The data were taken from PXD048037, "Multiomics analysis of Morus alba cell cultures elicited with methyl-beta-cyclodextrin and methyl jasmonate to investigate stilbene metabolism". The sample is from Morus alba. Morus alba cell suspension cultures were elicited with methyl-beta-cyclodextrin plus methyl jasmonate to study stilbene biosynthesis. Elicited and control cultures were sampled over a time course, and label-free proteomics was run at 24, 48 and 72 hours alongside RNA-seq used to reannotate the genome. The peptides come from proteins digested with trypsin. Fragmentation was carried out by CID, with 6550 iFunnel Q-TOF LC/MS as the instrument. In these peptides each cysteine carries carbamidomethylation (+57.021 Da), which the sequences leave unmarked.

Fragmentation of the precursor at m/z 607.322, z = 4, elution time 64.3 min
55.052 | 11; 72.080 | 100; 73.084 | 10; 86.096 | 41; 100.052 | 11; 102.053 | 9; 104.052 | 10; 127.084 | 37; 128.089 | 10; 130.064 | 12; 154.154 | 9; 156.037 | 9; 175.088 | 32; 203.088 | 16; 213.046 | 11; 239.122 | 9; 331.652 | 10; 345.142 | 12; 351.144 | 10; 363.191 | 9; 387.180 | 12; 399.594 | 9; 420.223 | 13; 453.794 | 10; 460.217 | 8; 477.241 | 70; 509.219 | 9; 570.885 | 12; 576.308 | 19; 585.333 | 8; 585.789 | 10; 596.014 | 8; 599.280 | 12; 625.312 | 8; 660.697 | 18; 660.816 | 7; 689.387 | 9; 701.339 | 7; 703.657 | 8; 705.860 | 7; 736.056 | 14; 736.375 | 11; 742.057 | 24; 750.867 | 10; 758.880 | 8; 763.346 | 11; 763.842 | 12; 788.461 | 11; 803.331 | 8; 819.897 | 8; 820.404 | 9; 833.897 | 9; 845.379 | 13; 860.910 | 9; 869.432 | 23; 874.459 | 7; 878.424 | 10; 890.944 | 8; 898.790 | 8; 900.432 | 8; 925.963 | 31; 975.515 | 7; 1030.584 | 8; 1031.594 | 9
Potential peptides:
#1 AMEDAGLKKSDIHEIVLVGGSTR: fairly high, 90%
Modifications: none | Calculated mass: 2425.2635 Da | Share of listed intensity explained: 50% | Protein match: Luminal-binding protein 2 (L484_002848, W9RPN1) | Precursor neutral mass: 2425.259 Da
Fragment matches:
y3 363.191
y4 420.223
y5 477.241
y5^2 239.122
y6 576.308
y7 689.387
y8 788.461
y10 1030.584
y19^3 660.697
y21^3 742.057
b2 203.088
b15^2 819.897
b16^2 869.432
b18^2 975.515
y5-NH3 460.217
a2 175.088
V immonium 72.080
L/I immonium 86.096
M immonium 104.052
V immonium 13C 73.084
b15^2 13C 820.404
y10 13C 1031.594